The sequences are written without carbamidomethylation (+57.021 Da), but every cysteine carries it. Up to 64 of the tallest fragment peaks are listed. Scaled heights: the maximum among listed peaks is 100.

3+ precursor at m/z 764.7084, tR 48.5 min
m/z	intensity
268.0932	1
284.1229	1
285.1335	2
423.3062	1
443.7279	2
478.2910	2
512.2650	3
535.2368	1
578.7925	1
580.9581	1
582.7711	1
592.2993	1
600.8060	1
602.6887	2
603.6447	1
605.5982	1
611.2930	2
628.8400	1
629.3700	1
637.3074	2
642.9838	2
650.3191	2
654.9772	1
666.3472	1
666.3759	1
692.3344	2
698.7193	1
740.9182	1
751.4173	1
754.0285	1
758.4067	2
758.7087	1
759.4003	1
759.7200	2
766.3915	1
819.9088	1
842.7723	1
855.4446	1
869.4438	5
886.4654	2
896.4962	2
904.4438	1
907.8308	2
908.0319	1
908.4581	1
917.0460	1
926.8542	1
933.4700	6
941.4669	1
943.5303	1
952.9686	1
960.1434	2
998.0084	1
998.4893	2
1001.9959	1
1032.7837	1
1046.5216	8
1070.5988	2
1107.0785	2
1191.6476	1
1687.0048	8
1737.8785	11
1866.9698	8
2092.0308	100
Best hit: SIPEGAVICNVEHHVGDRGVF (0.90)
Elemental formula: C99H154N30O31S
Monoisotopic mass: 2291.1117 Da
Precursor mass error: -3.6 ppm
Bond coverage: 8 of 20
Observed mass: 2291.103 Da
Termini: one end was not made by the enzyme
Order not shown by the fragments: S1-I2, G5-A6, I8-E12, H14-D17, R18-F21
Marked peaks:
268.0932	1	none
284.1229	1	none
285.1335	2	none
423.3062	1	none
443.7279	2	y8++
478.2910	2	y4
512.2650	3	y9++
535.2368	1	none
578.7925	1	none
580.9581	1	none
582.7711	1	none
592.2993	1	none
600.8060	1	none
602.6887	2	none
603.6447	1	none
605.5982	1	none
611.2930	2	none
628.8400	1	none
629.3700	1	none
637.3074	2	none
642.9838	2	none
650.3191	2	none
654.9772	1	none
666.3472	1	none
666.3759	1	none
692.3344	2	none
698.7193	1	none
740.9182	1	none
751.4173	1	none
754.0285	1	none
758.4067	2	none
758.7087	1	precursor-H2O+++
759.4003	1	none
759.7200	2	none
766.3915	1	none
819.9088	1	y14++
842.7723	1	none
855.4446	1	none
869.4438	5	y15++
886.4654	2	y8
896.4962	2	none
904.4438	1	none
907.8308	2	none
908.0319	1	none
908.4581	1	none
917.0460	1	none
926.8542	1	none
933.4700	6	y17++
941.4669	1	none
943.5303	1	none
952.9686	1	none
960.1434	2	none
998.0084	1	y18++
998.4893	2	none
1001.9959	1	none
1032.7837	1	none
1046.5216	8	y19++
1070.5988	2	none
1107.0785	2	none
1191.6476	1	none
1687.0048	8	none
1737.8785	11	y15
1866.9698	8	none
2092.0308	100	y19

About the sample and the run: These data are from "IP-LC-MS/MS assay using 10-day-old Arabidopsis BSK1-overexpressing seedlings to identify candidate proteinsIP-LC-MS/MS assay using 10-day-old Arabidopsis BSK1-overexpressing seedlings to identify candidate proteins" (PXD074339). The sample is from Arabidopsis thaliana. Conditions of this sample: material: seedlings; time: 10 days; extract: anti-GFP immunoprecipitation. Proteins were proteolysed with trypsin. Spectra from timsTOF Pro, fragmentation method CID.